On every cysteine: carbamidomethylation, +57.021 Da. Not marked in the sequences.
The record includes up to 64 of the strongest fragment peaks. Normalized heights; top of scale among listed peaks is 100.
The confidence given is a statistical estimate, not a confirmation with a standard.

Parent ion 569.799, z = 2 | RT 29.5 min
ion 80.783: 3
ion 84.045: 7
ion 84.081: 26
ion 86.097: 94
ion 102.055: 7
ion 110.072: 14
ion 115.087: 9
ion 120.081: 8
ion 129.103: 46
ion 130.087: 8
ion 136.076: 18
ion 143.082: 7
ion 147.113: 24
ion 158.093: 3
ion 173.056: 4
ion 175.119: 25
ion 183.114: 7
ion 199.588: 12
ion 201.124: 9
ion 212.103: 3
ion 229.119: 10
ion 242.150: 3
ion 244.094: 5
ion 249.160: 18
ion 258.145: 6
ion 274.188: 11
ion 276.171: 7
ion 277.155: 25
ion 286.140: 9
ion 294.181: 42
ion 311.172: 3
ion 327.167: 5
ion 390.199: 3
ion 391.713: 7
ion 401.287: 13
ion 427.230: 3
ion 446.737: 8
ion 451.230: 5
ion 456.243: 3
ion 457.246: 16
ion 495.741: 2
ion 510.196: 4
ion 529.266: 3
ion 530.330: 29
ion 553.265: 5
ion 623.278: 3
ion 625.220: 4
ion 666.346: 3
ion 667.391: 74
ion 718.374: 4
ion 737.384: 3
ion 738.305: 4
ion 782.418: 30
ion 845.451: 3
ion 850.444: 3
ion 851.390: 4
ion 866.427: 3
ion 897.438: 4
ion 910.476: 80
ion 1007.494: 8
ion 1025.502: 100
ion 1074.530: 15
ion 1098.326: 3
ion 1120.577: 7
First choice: IDGADHELIR
Conf.: 0.99
Also possible: none
Modified residues: none; Explained intensity: 59%; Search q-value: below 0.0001; Observed mass: 1137.583 Da; Stretches of unproven order: none
Marked peaks:
y_1 175.119
y_3 401.287
y_4 530.330
y_5 667.391
y_6 782.418
y_6²⁺ 391.713
y_7²⁺ 427.230
y_8 910.476
y_9 1025.502
b_2 229.119
b_3 286.140
b_7 738.305
b_8 851.390
y_1-NH3 158.093
y_8-H2O²⁺ 446.737
y_9-H2O 1007.494
a_2 201.124
a_3 258.145
DG internal 173.056
DGA internal 244.094
imm. E-H2O 84.045
imm. L/I 86.097
imm. E 102.055
imm. H 110.072

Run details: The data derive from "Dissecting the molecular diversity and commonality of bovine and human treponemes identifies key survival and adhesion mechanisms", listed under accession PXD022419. Recorded for this sample: organism: Treponema phagedenis; material: cell pellet. The sample was digested using trypsin. Instrument of acquisition: Q Exactive.